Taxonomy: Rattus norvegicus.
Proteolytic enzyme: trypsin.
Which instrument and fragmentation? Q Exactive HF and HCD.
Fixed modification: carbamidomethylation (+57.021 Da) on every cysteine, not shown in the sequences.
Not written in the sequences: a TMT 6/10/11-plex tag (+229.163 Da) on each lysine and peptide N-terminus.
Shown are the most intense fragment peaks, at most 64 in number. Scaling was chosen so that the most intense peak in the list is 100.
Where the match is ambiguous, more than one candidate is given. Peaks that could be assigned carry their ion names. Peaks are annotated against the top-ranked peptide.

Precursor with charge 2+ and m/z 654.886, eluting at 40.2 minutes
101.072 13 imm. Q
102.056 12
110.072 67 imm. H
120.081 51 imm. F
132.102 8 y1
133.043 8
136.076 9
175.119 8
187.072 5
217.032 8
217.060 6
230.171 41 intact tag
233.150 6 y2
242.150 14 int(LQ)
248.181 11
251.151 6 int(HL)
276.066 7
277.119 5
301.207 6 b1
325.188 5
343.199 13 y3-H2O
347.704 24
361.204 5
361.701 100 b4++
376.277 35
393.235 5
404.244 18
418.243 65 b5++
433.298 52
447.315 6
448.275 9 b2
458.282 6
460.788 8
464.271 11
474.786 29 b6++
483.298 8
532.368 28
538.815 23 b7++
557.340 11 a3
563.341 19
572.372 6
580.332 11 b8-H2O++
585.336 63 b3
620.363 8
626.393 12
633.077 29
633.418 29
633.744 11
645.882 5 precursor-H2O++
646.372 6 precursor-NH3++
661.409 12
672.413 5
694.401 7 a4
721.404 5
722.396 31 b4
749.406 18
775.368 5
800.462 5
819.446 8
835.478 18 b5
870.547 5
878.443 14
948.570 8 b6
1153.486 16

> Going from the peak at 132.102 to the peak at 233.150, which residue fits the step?
A difference of 101.048 is observed; it matches threonine (T), residue mass 101.048.

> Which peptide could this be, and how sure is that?
AFHHLLQTL
Match probability: 99%
Lower-ranked matches: none found

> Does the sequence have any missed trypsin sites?
No, none.

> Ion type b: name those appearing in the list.
b1, b2, b3, b4, b5, b6 and b7.

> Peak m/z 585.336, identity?
The peak at m/z 585.336 is assigned to b3, which represents the first 3 residues (AFH), charge 1+.